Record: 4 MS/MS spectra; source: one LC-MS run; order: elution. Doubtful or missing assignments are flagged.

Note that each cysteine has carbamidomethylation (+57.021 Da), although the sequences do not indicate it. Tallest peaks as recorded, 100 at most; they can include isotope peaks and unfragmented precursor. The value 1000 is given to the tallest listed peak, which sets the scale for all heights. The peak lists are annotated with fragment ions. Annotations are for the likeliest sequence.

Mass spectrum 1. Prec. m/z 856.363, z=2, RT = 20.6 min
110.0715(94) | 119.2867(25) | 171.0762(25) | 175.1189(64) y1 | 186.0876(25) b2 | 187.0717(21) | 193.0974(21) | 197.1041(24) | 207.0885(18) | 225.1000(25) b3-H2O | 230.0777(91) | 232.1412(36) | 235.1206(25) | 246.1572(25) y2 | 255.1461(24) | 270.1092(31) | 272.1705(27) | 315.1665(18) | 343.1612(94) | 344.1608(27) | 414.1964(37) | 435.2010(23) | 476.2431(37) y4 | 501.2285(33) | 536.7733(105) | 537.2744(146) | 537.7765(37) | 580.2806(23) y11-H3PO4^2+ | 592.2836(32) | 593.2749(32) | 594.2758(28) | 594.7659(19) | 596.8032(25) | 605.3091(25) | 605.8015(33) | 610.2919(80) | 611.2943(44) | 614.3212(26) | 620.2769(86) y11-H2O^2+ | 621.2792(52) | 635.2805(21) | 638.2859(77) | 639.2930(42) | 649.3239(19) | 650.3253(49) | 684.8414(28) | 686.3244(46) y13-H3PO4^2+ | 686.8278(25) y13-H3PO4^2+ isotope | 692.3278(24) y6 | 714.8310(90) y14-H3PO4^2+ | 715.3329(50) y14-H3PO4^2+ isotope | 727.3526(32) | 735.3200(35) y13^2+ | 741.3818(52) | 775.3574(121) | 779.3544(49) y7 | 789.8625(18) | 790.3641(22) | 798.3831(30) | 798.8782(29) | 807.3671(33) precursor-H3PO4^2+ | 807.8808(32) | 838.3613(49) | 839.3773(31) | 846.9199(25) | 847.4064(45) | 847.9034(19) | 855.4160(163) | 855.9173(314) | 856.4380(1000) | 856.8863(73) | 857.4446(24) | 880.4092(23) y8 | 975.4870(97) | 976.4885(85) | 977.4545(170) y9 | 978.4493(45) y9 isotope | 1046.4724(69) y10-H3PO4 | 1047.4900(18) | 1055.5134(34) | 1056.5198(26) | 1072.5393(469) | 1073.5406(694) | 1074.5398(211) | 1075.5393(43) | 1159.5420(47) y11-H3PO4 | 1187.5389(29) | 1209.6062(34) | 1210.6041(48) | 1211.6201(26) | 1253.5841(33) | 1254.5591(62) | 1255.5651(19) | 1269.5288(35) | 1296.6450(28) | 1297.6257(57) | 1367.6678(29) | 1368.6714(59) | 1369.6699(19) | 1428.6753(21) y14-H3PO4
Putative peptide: GQGPDLS(ph)PTSTDTEAR (prob. 99%)
Formula: C65H107N20O32P; Explained intensity: 15%; Cleavages seen: 9 of 15; Organism: Bos taurus; Residues whose order the peaks leave open: G1-Q2, P4-S7, T11-D12, T13-E14

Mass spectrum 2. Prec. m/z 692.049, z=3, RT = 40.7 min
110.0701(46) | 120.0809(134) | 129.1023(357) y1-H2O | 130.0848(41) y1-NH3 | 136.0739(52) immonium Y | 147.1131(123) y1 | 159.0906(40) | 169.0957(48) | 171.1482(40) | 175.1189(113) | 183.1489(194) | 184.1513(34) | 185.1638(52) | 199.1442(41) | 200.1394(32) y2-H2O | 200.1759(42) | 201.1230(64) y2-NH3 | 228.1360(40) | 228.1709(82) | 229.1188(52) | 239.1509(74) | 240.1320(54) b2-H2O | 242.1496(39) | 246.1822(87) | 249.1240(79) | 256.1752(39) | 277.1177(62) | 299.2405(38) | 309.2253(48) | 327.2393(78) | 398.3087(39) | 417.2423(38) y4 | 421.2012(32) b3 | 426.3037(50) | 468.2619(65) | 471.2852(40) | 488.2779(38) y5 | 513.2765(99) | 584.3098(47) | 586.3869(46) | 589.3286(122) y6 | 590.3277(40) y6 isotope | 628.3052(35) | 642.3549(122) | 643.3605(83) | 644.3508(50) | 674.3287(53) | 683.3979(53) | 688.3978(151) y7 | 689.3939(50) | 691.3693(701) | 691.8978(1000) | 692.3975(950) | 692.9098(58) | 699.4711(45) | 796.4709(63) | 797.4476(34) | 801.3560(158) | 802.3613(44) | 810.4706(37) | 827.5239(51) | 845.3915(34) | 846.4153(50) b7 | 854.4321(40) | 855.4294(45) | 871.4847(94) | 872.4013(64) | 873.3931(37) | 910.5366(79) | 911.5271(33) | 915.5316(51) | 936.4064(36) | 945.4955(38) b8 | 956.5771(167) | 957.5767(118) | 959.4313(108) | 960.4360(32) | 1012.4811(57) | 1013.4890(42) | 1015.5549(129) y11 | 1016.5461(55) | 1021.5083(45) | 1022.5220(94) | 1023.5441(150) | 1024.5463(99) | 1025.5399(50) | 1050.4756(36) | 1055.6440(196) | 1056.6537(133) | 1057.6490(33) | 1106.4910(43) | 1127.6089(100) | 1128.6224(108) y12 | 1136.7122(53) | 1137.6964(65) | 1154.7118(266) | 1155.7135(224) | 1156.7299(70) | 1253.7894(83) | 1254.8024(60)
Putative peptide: EKYPSIQVIGGNVVTAAQAK with an M+1 precursor (prob. 90%)
Formula: C92H153N25O29; Explained intensity: 15%; Cleavages seen: 9 of 19; Organism: Bos taurus; Residues whose order the peaks leave open: E1-Y3, P4-Q7, G10-V13, A17-A19

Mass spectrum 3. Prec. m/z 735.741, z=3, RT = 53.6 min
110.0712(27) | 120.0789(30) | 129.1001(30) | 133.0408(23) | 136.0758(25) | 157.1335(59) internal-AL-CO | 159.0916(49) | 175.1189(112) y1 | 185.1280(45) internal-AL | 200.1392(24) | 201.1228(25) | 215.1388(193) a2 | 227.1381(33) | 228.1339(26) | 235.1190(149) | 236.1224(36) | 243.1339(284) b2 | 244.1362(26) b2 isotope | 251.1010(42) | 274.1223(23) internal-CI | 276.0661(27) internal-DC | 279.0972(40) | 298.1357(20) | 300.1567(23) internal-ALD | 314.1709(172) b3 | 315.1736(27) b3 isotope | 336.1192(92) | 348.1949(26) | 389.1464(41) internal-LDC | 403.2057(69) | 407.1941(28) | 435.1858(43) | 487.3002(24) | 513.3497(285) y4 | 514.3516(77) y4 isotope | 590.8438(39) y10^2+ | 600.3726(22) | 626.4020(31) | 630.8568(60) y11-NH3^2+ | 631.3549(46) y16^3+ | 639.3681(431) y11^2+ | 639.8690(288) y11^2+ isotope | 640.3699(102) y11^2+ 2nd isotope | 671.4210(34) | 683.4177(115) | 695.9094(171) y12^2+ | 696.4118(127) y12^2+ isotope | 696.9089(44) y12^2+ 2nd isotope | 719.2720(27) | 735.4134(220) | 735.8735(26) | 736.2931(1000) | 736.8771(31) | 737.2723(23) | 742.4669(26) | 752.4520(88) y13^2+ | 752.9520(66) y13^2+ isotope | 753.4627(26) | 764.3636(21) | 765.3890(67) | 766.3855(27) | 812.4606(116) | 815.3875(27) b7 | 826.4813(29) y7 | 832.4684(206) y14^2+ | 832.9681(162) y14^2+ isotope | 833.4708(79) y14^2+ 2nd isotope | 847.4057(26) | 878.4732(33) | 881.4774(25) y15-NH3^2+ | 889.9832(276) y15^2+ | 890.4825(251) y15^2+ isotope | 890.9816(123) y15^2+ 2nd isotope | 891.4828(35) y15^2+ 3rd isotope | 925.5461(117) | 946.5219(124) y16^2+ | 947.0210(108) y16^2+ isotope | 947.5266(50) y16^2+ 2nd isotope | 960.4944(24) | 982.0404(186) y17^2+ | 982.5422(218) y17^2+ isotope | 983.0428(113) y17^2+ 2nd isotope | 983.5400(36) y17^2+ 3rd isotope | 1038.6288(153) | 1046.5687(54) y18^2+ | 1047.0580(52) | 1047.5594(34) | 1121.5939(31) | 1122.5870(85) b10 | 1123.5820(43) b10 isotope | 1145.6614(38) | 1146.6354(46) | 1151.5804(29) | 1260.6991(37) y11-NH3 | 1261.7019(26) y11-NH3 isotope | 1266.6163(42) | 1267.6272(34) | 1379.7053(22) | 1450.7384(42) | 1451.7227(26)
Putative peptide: LEALDCILPPTRPTDKPLR (prob. 99%)
Formula: C97H165N27O29S; Explained intensity: 60%; Cleavages seen: 13 of 18; Termini: one end was not made by the enzyme; Residues whose order the peaks leave open: T11-R12, P13-D15, K16-L18

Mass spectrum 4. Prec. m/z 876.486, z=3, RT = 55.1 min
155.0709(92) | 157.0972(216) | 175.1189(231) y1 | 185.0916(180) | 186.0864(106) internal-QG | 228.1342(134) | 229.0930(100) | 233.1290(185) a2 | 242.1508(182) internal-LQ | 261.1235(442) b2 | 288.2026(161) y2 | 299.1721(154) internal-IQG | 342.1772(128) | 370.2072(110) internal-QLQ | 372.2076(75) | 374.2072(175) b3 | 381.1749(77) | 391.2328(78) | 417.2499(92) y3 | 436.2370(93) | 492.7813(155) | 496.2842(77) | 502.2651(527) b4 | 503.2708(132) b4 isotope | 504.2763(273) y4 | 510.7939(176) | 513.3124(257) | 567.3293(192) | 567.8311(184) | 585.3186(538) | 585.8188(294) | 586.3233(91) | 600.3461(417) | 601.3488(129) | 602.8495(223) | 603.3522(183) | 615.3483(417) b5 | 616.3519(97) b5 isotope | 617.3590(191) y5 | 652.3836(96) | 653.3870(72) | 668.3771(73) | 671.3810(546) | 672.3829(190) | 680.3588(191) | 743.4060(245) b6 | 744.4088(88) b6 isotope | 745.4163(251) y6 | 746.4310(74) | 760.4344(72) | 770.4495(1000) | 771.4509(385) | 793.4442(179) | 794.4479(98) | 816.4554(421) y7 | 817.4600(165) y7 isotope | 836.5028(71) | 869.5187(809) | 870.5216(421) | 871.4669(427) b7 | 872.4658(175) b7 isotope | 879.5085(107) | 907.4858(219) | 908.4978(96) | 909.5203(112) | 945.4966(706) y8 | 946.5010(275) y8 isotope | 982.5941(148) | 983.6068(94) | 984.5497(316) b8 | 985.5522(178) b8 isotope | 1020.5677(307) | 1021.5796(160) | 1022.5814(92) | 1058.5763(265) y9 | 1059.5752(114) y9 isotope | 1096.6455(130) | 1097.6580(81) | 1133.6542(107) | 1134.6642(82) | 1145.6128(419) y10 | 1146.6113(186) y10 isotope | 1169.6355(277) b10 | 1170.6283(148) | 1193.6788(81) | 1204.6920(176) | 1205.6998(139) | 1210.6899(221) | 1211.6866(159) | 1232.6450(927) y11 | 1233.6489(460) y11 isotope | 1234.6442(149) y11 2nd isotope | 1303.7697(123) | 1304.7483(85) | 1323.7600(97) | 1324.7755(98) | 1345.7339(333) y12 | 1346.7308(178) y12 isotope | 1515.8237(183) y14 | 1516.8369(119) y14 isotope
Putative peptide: (+26)-YALQLQQIQGLISSIEAQLSELR (prob. 70%); else none of these (prob. 30%)

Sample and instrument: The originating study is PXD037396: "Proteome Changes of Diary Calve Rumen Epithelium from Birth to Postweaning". Sample: Bos taurus. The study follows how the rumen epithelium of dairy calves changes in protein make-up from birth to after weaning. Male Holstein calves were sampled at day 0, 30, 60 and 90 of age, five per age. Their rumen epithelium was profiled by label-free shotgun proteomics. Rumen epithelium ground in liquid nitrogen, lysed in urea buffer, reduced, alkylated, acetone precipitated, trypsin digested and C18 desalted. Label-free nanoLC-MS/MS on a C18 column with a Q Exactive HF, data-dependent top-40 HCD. Sample conditions: strain: Holstein; material: rumen epithelium. Proteins were cut into peptides with trypsin. MS/MS on Q Exactive HF, fragmentation by HCD.